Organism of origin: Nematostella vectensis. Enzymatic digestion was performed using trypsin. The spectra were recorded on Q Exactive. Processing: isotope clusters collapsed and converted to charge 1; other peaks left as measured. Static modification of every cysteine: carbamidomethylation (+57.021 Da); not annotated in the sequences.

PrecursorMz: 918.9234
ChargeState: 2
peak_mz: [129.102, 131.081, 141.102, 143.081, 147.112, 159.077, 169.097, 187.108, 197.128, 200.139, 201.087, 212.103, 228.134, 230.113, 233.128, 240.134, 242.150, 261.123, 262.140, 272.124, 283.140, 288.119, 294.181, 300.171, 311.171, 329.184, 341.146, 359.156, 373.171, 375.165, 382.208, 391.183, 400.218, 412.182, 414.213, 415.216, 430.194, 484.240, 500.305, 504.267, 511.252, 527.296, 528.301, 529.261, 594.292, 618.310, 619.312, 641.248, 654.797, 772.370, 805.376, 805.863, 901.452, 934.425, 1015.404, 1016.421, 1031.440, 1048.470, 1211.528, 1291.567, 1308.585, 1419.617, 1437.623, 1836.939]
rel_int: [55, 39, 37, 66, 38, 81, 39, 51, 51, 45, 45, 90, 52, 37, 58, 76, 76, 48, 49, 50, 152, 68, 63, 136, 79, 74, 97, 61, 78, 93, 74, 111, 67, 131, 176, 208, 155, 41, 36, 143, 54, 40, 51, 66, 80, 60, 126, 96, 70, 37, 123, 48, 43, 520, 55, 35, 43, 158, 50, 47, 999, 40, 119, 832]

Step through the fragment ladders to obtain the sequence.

Converting the precursor at m/z 918.9234 (2+) to neutral mass gives 1835.832 Da.

Start at 19.018 (water plus a proton) and follow the y series from the C-terminus:
y1 147.112: +128.094 = K
y2 294.181: +147.069 = F
y 594.292: +300.111 = tentatively H + Y, or N + W, order unknown
y 934.425: +340.133 = residues left unassigned
y 1048.470: +114.045 = N
y 1211.528: +163.058 = Y
y 1308.585: +97.057 = P
y 1437.623: +129.038 = E
Beyond the last y ion, up to the whole peptide (MH+): 399.22 = residues left unassigned

b series (read from the N-terminus; start 1.007, a proton):
b2 143.081: +142.074 = possibly A + A
b3 242.150: +99.069 = V
b4 329.184: +87.034 = S
b5 400.218: +71.034 = A
b6 529.261: +129.043 = E

These singly charged ions give only part of the sequence: <142.074>VSAEPYN<340.133><300.111>FK.

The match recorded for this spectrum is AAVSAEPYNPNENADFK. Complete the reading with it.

The gap of 142.074 is AA, calculated 142.074.
The gap of 340.133 is PNE, calculated 340.138.
The gap of 300.111 is NAD, calculated 300.107.
Calculated mass 1835.833 Da; observed 1835.832 Da.

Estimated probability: 99%
Fragment annotation: 129.102 is y1-H2O+, 131.081 is SA-CO internal, 143.081 is b2+, 147.112 is y1+, 159.077 is SA internal, 169.097 is VS-H2O internal, 187.108 is VS internal, 201.087 is AE internal, 212.103 is NP internal, 233.128 is PY-CO internal, 242.150 is b3+, 261.123 is PY internal, 288.119 is SAE internal, 294.181 is y2+, 311.171 is b4-H2O+, 329.184 is b4+, 341.146 is PNE internal, 375.165 is PYN internal, 382.208 is b5-H2O+, 400.218 is b5+, 511.252 is b6-H2O+, 529.261 is b6+, 594.292 is y5+, 641.248 is PNENAD internal, 654.797 is y11++, 934.425 is y8+, 1031.440 is y9-NH3+, 1048.470 is y9+, 1211.528 is y10+, 1291.567 is y11-NH3+, 1308.585 is y11+, 1419.617 is y12-H2O+, 1437.623 is y12+